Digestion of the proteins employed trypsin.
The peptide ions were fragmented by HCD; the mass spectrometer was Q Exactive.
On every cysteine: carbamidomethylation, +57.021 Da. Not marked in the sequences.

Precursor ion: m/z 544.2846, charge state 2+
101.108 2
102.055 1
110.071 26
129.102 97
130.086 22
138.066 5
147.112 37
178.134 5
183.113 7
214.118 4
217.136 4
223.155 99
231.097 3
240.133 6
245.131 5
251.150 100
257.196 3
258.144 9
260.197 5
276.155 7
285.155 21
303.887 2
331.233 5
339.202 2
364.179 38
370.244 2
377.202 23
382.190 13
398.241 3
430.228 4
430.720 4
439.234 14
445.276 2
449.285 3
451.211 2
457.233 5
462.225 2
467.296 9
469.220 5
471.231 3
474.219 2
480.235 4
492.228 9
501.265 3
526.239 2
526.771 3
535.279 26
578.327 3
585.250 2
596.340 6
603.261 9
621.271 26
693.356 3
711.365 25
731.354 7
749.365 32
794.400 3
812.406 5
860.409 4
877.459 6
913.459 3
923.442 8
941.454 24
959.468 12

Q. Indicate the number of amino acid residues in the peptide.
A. 9 amino acid residues.

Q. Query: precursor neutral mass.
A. 1086.555 Da = 2 × (m/z − 1.00728).

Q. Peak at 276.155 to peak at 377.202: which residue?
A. For a gap of 101.047, the match is threonine (T), with residue mass 101.048.

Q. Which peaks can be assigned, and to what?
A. [(101.11, "immonium K"), (102.06, "immonium E"), (129.10, "y1-H2O"), (130.09, "y1-NH3"), (147.11, "y1"), (183.11, "a2"), (231.10, "int. TE"), (257.20, "int. KK"), (258.14, "y2-H2O"), (276.16, "y2"), (339.20, "b3"), (377.20, "y3"), (430.23, "y7-H2O 2+"), (430.72, "y7-NH3 2+"), (439.23, "y7 2+"), (449.29, "b4-H2O"), (462.23, "b8-H2O 2+"), (467.30, "b4"), (471.23, "b8 2+"), (474.22, "y4-H2O"), (492.23, "y4"), (501.27, "int. KKED"), (535.28, "precursor-H2O 2+"), (578.33, "b5-H2O"), (596.34, "b5"), (603.26, "y5-H2O"), (621.27, "y5"), (693.36, "b6-H2O"), (711.37, "b6"), (731.35, "y6-H2O"), (749.37, "y6"), (794.40, "b7-H2O"), (812.41, "b7"), (877.46, "y7"), (913.46, "a8"), (923.44, "b8-H2O"), (941.45, "b8")]

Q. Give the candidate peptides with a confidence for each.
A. [-17.0265]-QVKKEDTEK
How sure: 0.99

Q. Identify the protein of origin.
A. Troponin I, fast skeletal muscle (TNNI2, P48788), residues 143 to 151 (shared; other genes: 1).

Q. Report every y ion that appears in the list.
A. y1, y2, y3, y4, y5, y6 and y7.